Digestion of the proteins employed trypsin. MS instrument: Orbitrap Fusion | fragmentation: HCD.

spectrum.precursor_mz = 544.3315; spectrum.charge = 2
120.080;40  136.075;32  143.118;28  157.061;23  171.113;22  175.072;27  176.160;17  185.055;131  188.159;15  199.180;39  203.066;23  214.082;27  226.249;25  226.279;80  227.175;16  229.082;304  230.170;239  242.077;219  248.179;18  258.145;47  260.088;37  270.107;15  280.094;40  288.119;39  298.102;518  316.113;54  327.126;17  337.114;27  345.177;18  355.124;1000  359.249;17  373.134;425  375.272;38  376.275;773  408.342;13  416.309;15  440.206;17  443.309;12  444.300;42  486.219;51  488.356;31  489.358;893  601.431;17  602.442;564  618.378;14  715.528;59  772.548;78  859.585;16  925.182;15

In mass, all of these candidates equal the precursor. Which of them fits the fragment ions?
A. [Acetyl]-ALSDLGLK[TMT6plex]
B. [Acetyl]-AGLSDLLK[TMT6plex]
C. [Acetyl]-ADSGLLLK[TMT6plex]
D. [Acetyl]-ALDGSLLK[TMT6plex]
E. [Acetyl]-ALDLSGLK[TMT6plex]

[Acetyl]-ADSGLLLK[TMT6plex], option C.

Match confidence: firm
Annotated peaks: b4-18 = 355.124, y2 = 489.358, y1 = 376.275, y3 = 602.442, b3-18 = 298.102, b4 = 373.134, b2 = 229.082, whole tag = 230.170, DSG-18 internal = 242.077, DS-18 internal = 185.055, y5 = 772.548, y4 = 715.528, b3 = 316.113, b5 = 486.219, SGL internal = 258.145, LL-28 internal = 199.180, a3 = 288.119, DSG internal = 260.088, GL-28 internal = 143.118, DS-28 internal = 175.072, DS internal = 203.066, GL internal = 171.113, y1-17 = 359.249, y6 = 859.585, LL internal = 227.175